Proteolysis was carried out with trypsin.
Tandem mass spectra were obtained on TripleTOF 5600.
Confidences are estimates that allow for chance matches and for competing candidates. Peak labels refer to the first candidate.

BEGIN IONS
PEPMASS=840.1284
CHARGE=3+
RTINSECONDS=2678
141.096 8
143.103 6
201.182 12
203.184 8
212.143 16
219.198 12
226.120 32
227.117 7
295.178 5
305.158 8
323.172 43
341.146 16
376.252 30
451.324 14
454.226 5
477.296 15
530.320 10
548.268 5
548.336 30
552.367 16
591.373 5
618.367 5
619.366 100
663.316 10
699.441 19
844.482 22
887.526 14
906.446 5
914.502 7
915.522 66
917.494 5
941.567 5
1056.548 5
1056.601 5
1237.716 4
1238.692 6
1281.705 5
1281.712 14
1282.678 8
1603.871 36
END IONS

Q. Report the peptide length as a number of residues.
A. A total of 19 residues.

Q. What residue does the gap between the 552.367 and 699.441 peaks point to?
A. They sit 147.074 apart, and that matches phenylalanine (F) (residue mass 147.068).

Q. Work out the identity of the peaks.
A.
* 451.324 = y1
* 552.367 = y2
* 699.441 = y3
* 941.567 = y5
* 1056.601 = y6
* 1281.705 = y8
* 1603.871 = y11
* 376.252 = b1
* 477.296 = b2
* 548.336 = b3
* 619.366 = b4
* 844.482 = b7
* 915.522 = b8
* 530.320 = b3-18
* 887.526 = a8
* 226.120 = PQ internal
* 323.172 = PPQ internal
* 341.146 = PQD internal
* 663.316 = PPQPQD internal

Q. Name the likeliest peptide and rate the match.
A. (+304.21)-ATAAPAGAPPQPQDLEFTK(+304.21) (very high)

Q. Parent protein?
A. Cytochrome b-c1 complex subunit 2, mitochondrial (UQCRC2, P22695), residues 24 to 42.

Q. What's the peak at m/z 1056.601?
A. m/z 1056.601 is labelled y6, which refers to the last 6 residues (DLEFTK), charge 1+.

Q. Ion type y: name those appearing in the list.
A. y1, y2, y3, y5, y6, y8 and y11.